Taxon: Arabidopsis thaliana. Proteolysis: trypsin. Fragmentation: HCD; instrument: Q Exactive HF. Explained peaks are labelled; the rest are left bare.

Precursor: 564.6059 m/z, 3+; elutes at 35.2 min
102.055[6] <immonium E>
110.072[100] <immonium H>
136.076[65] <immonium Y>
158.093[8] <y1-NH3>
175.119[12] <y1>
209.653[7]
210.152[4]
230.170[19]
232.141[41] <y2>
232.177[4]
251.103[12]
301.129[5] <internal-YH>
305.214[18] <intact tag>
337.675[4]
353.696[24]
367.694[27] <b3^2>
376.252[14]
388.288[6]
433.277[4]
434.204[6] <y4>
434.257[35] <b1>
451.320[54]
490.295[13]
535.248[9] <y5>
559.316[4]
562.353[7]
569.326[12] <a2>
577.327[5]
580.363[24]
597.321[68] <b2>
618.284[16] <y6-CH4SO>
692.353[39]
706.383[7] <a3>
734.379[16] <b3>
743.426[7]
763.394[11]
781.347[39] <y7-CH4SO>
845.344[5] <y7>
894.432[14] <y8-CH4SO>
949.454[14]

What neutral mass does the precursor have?
The value is 1690.796 Da, the product of (m/z − 1.00728) and 3.

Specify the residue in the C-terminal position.
R, that is, arginine.

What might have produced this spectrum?
(tmtpro)-EYHIYM(ox)TSDGR
Match confidence: 0.99

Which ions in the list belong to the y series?
y1, y2, y4, y5 and y7.

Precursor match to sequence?
theoretical_mz=564.6055; error=+0.8 ppm.

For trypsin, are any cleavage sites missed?
Zero.